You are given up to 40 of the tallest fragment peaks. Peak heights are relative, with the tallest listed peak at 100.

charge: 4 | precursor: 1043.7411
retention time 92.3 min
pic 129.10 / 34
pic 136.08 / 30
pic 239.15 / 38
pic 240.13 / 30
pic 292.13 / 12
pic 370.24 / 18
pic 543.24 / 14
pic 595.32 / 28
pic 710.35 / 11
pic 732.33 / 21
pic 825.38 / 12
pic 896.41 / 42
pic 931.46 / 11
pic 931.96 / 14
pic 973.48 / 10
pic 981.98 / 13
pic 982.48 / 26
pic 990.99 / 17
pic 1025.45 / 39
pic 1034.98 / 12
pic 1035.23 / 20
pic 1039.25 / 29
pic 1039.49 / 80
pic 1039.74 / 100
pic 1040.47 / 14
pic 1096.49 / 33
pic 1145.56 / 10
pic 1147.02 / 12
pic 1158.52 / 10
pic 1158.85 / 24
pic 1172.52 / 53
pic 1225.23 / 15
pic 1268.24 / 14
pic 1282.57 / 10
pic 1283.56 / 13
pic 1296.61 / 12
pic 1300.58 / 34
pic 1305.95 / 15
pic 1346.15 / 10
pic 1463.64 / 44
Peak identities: 595.32 y(4); 710.35 y(5); 896.41 y(7); 1025.45 y(8); 1172.52 y(9); 1300.58 y(10); 1463.64 y(11); 732.33 y(11)^2+; 825.38 y(13)^2+; 1096.49 y(19)^2+; 1147.02 y(20)^2+; 1158.52 y(31)^3+; 1225.23 y(33)^3+; 1268.24 y(34)^3+; 370.24 b(3); 990.99 b(18)^2+; 129.10 y(1)-H2O; 1282.57 y(10)-H2O; 1283.56 y(10)-NH3; 239.15 b(2)-H2O; 240.13 b(2)-NH3; 931.46 b(17)-H2O^2+; 931.96 b(17)-NH3^2+; 981.98 b(18)-H2O^2+; 982.48 b(18)-NH3^2+; 1145.56 b(22)-NH3^2+; 1296.61 b(25)-H2O^2+; 1346.15 b(26)-H2O^2+; 1039.25 p-H2O^4+; 1039.49 p-NH3^4+; 292.13 int YQ; 543.24 int PGATTD; 136.08 Y immonium; 1039.74 p-NH3^4+ 13C; 1158.85 y(31)^3+ 13C
Peptide call: QKLESLGESSLRAFSMDTPGATTDSVYQFEGEDYREK, high, 90%
Molecular formula: C179H275N47O66S; Precursor mass error: +0.6 ppm; Intensity explained: 93%; Cleavages seen: 13 of 36; Taxon: Trichoplusia ni; Neutral mass: 4170.935 Da; Order taken from the database: Q1-L3, S5-L6, G7-D17, P19-D24, S25-V26, G31-E32, Y34-K37

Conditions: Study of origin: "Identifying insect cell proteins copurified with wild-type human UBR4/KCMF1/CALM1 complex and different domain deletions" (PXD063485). The origin of the sample is Trichoplusia ni. Sample conditions: strain: High Five cells; material: purified recombinant human UBR4/KCMF1/CALM1 complex with copurified insect proteins; extract: HisTrap affinity and size-exclusion purification. Digestion enzyme: trypsin. For these measurements the instrument was Orbitrap Exploris 480 and fragmentation was done by HCD.